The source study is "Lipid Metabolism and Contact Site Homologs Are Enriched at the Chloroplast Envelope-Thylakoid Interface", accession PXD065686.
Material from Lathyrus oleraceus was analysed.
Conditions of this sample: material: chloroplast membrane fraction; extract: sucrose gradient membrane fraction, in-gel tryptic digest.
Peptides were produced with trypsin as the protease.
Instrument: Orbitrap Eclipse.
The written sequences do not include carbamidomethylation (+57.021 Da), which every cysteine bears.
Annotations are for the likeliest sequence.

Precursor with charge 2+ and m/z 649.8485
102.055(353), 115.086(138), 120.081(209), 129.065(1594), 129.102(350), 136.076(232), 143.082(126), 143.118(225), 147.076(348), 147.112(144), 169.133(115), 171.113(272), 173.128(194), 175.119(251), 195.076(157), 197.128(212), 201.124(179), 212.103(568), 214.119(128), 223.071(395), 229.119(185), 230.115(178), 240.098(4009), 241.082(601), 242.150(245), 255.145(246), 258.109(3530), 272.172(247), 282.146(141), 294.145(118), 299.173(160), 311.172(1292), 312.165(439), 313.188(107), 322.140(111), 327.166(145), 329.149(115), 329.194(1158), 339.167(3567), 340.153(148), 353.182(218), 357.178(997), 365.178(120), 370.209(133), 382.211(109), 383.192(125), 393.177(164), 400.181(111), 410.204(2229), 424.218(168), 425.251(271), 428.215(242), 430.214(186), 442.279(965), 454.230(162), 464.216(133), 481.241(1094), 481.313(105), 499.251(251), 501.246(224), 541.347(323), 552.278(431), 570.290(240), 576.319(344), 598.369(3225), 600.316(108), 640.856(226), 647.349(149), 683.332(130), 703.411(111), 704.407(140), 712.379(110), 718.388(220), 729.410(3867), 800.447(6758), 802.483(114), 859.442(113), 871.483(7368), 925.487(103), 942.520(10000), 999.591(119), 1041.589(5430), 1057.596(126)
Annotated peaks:
ion	m/z
a1	102.055
internal AA-CO	115.086
internal AA	143.082
internal VA-CO	143.118
internal VA	171.113
y1	175.119
internal AAA	214.119
a2	230.115
b2-H2O	240.098
b2-NH3	241.082
internal VAA	242.150
y2-NH3	255.145
b2	258.109
y2	272.172
internal QVA	299.173
y3-NH3	312.165
internal VAAA	313.188
y3	329.194
b3-H2O	339.167
b3-NH3	340.153
b3	357.178
internal QVAA	370.209
b4-H2O	410.204
y4-NH3	425.251
b4	428.215
y4	442.279
b5-H2O	481.241
b5	499.251
y5	541.347
b6-H2O	552.278
b6	570.290
y6	598.369
y7-NH3	712.379
y7	729.410
y8	800.447
y9	871.483
y10-NH3	925.487
y10	942.520
y11	1041.589
Candidates:
- EQVAAAMGVLGPR, 99%
Modified residues: none
Formula: C55H95N17O17S
Theoretical neutral mass: 1297.6813 Da
Matched intensity: 85%
Cleavages seen: 11 of 12
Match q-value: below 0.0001
Organism: Pisum sativum
Observed mass: 1297.682 Da
Order not shown by the fragments: E1-Q2